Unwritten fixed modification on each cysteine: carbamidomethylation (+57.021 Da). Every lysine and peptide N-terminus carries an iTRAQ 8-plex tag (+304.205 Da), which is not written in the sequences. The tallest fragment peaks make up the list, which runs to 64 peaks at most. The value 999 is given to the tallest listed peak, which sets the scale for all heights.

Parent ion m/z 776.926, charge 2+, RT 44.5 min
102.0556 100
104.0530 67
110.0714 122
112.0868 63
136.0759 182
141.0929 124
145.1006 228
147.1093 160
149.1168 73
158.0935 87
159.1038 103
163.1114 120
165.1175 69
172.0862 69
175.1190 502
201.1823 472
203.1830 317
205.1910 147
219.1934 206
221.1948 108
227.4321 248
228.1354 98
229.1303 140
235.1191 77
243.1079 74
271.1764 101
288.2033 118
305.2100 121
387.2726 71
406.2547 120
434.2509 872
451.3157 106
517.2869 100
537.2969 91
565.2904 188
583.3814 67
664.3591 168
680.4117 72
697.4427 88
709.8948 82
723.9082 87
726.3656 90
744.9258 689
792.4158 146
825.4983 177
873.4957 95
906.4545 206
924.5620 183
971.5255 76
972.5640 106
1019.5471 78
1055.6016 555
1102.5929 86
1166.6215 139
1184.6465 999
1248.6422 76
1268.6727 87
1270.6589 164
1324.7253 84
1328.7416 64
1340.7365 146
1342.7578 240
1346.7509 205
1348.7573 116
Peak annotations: y(1)+ 175.1190, y(2)+ 288.2033, y(3)+ 387.2726, b(1)+ 434.2509, b(2)+ 565.2904, b(3)+ 664.3591, b(4)+ 792.4158, b(5)+ 906.4545, b(6)+ 1019.5471, y(1)-NH3+ 158.0935, y(2)-NH3+ 271.1764, y(4)-NH3+ 517.2869, y(8)-CH4SO+ 924.5620, y(8)-NH3+ 971.5255, y(9)-CH4SO+ 1055.6016, y(9)-NH3+ 1102.5929, b(8)-NH3+ 1248.6422, a(1)+ 406.2547, a(2)+ 537.2969, p-CH4SO++ 744.9258, imm E 102.0556, imm M 104.0530, imm R-NH3 112.0868, intact tag 305.2100
Call: EMVQNLM(ox)VLR
Confidence: 0.99
Mods: oxidation on M7 | Chemical formula: C59[13C]7H117N18[15N]O19S2 | Calculated mass: 1551.8420 Da | Share of listed intensity explained: 43% | Backbone bonds with an ion: 9 of 9 | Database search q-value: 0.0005 | Protein: Glucose-6-phosphate 1-dehydrogenase (G6PD, A0A452ENU2) | Residues: 206-215 | Neutral mass: 1551.837 Da | Residues whose order the peaks leave open: none

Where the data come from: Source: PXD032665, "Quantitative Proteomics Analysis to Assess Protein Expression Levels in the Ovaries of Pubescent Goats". This sample is of Capra hircus origin. Recorded for this sample: strain: Anhui white goat; material: ovary; itraq mix: prepubertal and pubertal ovaries. Proteins were cut into peptides with trypsin. Spectra from Q Exactive HF.